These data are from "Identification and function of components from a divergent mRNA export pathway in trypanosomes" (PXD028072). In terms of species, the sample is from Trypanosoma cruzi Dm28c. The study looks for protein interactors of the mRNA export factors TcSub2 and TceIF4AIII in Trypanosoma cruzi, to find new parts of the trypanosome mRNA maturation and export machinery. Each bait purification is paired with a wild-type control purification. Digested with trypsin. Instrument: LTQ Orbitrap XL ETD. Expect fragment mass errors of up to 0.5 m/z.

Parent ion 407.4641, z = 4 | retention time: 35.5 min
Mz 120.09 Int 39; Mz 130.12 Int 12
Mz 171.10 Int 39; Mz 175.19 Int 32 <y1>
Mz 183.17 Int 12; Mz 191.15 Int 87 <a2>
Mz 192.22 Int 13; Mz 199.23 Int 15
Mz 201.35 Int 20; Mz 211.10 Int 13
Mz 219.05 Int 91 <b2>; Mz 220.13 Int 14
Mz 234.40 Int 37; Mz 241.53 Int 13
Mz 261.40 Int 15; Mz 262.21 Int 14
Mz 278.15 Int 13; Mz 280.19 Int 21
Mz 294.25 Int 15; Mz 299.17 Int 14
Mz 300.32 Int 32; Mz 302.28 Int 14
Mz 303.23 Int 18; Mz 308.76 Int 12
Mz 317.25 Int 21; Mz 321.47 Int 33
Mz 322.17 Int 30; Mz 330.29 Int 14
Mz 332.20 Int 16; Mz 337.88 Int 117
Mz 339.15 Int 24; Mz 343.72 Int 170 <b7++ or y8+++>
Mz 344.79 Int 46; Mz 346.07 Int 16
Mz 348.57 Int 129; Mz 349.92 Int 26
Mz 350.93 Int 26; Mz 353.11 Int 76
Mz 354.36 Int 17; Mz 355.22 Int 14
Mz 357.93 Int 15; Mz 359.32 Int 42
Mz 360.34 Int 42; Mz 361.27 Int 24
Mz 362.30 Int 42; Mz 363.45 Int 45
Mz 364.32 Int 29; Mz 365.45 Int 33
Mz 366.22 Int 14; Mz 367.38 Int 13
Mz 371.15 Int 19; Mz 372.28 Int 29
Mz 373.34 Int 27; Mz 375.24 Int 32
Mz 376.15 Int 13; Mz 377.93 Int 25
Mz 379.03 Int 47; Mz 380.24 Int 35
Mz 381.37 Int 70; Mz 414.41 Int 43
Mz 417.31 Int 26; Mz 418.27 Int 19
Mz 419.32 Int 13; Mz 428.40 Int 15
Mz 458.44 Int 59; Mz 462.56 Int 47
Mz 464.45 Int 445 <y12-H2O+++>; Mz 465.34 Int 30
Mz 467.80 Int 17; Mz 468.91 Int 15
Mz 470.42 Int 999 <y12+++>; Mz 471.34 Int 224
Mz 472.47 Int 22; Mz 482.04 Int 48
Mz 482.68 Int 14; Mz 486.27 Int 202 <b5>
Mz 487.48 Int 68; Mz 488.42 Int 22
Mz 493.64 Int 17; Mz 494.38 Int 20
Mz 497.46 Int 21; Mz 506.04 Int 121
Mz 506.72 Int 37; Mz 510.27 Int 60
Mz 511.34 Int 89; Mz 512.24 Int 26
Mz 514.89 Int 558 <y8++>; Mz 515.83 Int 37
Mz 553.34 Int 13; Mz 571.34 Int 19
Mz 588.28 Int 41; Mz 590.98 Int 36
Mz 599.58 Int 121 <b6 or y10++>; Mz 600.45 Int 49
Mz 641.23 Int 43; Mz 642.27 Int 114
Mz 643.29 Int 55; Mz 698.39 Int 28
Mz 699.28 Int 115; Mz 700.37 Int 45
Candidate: FAPLGLSNTEEHRR (prob. 99%)
Modifications: none; Molecular formula: C70H111N23O22; Calculated monoisotopic mass: 1625.8274 Da; Matched intensity: 45%; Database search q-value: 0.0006; Source protein: Fructose-bisphosphate aldolase (TCDM_01107, V5DRF2); Species: Trypanosoma cruzi